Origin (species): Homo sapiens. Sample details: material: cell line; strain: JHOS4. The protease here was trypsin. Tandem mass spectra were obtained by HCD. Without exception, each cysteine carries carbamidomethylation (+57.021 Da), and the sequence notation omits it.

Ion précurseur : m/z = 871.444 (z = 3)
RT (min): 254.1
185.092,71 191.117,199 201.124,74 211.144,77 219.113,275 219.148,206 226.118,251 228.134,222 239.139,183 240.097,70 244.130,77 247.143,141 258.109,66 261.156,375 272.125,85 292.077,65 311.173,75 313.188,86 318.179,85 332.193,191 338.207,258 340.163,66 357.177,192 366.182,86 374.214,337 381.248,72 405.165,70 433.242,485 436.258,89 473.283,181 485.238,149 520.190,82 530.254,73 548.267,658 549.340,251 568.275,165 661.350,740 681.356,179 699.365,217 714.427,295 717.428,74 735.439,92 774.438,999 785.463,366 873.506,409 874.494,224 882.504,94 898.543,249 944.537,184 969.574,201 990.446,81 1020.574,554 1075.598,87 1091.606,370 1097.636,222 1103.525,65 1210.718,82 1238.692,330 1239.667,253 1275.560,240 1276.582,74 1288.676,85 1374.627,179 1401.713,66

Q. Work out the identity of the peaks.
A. 261.156: y2 +NK; 332.193: y3 +A; 433.242: y4 +T; 548.267: y5 +D; 661.350: y6 +L; 774.438: y7 +L; 873.506: y8 +V; 1020.574: y9 +F; 1091.606: y10 +A; 1238.692: y11 +F; 228.134: b3 +GGI; 357.177: b4 +E; 485.238: b5 +Q; 699.365: b7 +TI; 990.446: b9 +CM; 1103.525: b10 +L; 1275.560: b12 +DG; 1374.627: b13 +V; 244.130: y2-NH3; 530.254: y5-H2O; 568.275: b6-H2O; 681.356: b7-H2O; 191.117: int(FA-CO); 219.113: int(FA); 219.148: int(VF-CO); 240.097: int(EQ-H2O); 247.143: int(VF); 258.109: int(EQ); 272.125: int(DGV); 292.077: int(CM); 318.179: int(VFA); 366.182: int(FAF); 405.165: int(ICM); 520.190: int(CMLD)

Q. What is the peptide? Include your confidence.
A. GGIEQTICMLDGVFAFVLLDTANK
Probability correct: 0.99
Also possible: none close

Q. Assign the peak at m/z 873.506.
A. The peak at m/z 873.506 is the ion y8, which here means the last 8 residues (VLLDTANK), charge 1+.